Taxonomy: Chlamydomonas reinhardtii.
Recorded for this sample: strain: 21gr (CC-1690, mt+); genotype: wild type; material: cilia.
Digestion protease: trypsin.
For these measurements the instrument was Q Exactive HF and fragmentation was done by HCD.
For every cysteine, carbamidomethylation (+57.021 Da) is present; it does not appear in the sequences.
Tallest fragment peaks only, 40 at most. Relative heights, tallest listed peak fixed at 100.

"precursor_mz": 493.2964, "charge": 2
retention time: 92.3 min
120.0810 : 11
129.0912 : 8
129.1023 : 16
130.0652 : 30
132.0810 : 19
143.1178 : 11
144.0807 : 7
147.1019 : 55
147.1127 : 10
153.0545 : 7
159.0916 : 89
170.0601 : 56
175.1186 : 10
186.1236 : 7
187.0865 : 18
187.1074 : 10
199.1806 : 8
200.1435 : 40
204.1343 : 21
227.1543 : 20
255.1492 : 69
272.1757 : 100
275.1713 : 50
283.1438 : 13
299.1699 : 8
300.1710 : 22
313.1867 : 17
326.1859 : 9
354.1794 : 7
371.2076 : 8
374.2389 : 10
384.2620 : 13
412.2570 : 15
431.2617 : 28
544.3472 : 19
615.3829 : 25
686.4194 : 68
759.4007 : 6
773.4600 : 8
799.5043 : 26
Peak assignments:
129.1023,y1-H2O
147.1127,y1
159.0916,immonium W
186.1236,y2-H2O
187.1074,y2-NH3
204.1343,y2
272.1757,a2
275.1713,y3
300.1710,b2
313.1867,internal AALG
371.2076,b3
374.2389,y4
431.2617,y5
544.3472,y6
615.3829,y7
686.4194,y8
799.5043,y9
Candidate: WLAALGVAGK
Probability: 0.99
Lower-ranked matches: none
Elemental formula: C47H76N12O11 | Theoretical neutral mass: 984.5757 Da | Mass error: +2.6 ppm | Explained intensity: 54% | Backbone bonds with an ion: 9 of 9 | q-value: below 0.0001 | Source protein: Uncharacterized protein (CHLRE_01g009850v5, A0A2K3E5B7) | Position in protein: 884-893 | Protein's organism: Chlamydomonas reinhardtii | Neutral mass: 984.578 Da | Residues whose order the peaks leave open: none